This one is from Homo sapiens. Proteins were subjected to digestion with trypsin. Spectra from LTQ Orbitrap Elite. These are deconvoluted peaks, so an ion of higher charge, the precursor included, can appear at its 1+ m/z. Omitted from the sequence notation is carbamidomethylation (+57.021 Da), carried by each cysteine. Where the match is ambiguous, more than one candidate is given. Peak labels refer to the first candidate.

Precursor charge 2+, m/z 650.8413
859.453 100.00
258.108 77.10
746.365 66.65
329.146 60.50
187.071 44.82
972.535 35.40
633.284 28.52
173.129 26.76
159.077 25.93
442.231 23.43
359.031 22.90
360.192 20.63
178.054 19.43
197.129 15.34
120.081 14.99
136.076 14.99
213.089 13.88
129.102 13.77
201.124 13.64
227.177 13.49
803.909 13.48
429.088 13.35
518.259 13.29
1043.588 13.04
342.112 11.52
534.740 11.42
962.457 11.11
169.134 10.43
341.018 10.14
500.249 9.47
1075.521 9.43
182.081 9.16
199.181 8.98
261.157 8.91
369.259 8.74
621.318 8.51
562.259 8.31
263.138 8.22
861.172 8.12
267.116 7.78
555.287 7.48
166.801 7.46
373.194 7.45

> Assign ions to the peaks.
261.157 (y2); 518.259 (y4); 633.284 (y5); 746.365 (y6); 859.453 (y7); 972.535 (y8); 1043.588 (y9); 187.071 (b2); 258.108 (b3); 329.146 (b4); 442.231 (b5); 129.102 (y1-H2O); 500.249 (y4-H2O); 159.077 (a2); 199.181 (internal IL-CO); 227.177 (internal IL)

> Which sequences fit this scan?
  DAAAILLDEQNK 0.99

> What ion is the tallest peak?
The signal at m/z 859.453 is annotated y7: the last 7 residues (LLDEQNK), charge 1+.

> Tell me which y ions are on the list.
y2, y4, y5, y6, y7, y8 and y9.

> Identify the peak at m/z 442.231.
That's b5 at m/z 442.231, in other words the first 5 residues (DAAAI), charge 1+.